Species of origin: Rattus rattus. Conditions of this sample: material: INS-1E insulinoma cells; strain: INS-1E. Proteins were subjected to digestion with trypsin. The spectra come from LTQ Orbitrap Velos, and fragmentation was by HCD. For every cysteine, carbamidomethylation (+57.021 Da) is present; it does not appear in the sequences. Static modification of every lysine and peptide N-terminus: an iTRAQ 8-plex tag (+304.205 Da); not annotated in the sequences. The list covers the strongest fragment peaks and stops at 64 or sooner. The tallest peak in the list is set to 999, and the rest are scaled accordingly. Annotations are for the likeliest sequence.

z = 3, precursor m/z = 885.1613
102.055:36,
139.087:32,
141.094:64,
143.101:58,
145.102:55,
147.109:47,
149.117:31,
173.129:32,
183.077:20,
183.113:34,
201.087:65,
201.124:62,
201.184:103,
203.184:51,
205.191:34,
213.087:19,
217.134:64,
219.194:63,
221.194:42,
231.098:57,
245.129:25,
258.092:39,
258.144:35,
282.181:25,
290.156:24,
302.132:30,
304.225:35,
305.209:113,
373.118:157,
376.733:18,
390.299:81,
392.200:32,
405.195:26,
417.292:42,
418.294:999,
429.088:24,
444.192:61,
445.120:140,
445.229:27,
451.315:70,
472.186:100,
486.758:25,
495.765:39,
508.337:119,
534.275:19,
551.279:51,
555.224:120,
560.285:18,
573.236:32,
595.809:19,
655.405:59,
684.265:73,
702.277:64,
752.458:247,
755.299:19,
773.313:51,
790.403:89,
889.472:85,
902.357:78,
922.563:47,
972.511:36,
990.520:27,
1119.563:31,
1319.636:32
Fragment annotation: 451.315 (y1 +K); 508.337 (y2 +G); 655.405 (y3 +F); 752.458 (y4 +P); 376.733 (y4(2+)); 922.563 (y6 +GL); 418.294 (b1 +I); 790.403 (b4 +PCD); 889.472 (b5 +V); 990.520 (b6 +T); 1119.563 (b7 +E); 1319.636 (b9 +AE); 972.511 (b6-H2O); 390.299 (a1); 173.129 (int VT-CO); 183.077 (int EA-H2O); 183.113 (int VT-H2O); 201.087 (int EA); 201.124 (int VT); 213.087 (int TE-H2O); 217.134 (int PF-CO); 231.098 (int TE); 245.129 (int PF); 258.092 (int PC); 258.144 (int SLG); 302.132 (int TEA); 373.118 (int PCD); 472.186 (int PCDV); 573.236 (int PCDVT); 702.277 (int PCDVTE); 102.055 (E immonium); 305.209 (intact tag)
Candidate: IPCDVTEAEVISLGLPFGK (prob. 99%)
Modified residues: only the fixed ones; Theoretical neutral mass: 2652.4658 Da; Error: -1.4 ppm; Bond coverage: 11 of 18; Measured neutral mass: 2652.462 Da; Residues the ladder does not order: P2-D4, A8-E9, V10-L13, G14-L15